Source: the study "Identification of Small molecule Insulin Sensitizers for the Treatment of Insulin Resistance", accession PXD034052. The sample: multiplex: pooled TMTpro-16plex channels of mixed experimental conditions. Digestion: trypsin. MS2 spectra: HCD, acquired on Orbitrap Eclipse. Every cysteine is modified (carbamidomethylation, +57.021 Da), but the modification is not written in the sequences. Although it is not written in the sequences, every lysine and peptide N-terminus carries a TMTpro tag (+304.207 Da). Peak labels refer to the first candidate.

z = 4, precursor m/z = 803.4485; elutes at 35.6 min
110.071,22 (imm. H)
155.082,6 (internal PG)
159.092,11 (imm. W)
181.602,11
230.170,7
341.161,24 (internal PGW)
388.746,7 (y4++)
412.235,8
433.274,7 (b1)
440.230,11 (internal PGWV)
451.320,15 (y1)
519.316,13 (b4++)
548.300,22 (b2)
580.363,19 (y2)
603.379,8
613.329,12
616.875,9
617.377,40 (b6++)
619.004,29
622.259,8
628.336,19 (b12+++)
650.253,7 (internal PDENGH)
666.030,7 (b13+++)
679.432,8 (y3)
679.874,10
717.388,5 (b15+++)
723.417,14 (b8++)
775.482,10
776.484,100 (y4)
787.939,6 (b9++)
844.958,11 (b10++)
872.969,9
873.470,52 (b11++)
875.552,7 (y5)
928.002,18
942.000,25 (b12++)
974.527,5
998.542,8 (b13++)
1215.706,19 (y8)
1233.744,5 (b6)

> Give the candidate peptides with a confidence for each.
QN[Deamidated]GKPVPDENGHIPGWVPVEK, 99%

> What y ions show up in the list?
y1, y2, y3, y4, y5 and y8.

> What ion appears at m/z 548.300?
m/z 548.300 corresponds to b2, i.e. the first 2 residues (QN), charge 1+.

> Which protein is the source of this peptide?
RNA ligase 1 (Rlig1, Q8BHN7), residues 127 to 147.